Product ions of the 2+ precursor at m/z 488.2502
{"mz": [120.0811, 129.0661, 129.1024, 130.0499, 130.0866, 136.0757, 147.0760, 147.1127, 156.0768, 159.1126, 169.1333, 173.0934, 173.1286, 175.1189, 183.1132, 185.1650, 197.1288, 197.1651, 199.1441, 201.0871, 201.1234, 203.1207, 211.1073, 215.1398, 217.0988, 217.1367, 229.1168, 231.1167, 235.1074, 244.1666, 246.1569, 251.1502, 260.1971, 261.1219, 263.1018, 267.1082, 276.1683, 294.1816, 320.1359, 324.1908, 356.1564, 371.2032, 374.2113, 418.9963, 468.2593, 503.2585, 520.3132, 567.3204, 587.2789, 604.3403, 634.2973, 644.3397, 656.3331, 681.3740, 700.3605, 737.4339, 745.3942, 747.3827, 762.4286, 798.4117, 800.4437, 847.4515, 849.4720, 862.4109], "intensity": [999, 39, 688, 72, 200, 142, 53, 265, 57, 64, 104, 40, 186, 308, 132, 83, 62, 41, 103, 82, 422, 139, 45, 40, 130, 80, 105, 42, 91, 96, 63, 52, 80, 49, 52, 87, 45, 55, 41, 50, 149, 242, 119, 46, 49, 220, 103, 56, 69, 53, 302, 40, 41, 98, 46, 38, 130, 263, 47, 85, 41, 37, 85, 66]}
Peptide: EVIMEQAR - 0.99
Modifications: none | Chemical formula: C40H70N12O14S | Cleavages seen: 6 of 7 | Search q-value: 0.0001 | Taxon: Mus musculus | Precursor neutral mass: 974.486 Da | Termini: one end was not made by the enzyme | Order taken from the database: E1-V2
Labelled peaks: 175.12 y1, 246.16 y2, 374.21 y3, 503.26 y4, 634.30 y5, 747.38 y6, 229.12 b2, 211.11 b2-H2O, 324.19 b3-H2O, 201.12 a2

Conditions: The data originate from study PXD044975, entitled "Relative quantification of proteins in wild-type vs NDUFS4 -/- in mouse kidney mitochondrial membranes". The specimen is from Mus musculus. Conditions of this sample: material: kidney mitochondrial membranes; genotype: Ndufs4 knockout (-/-); health: Leigh syndrome model; time: age 4-5 weeks. Digested with trypsin. Acquisition details: instrument Q Exactive HF, fragmentation HCD.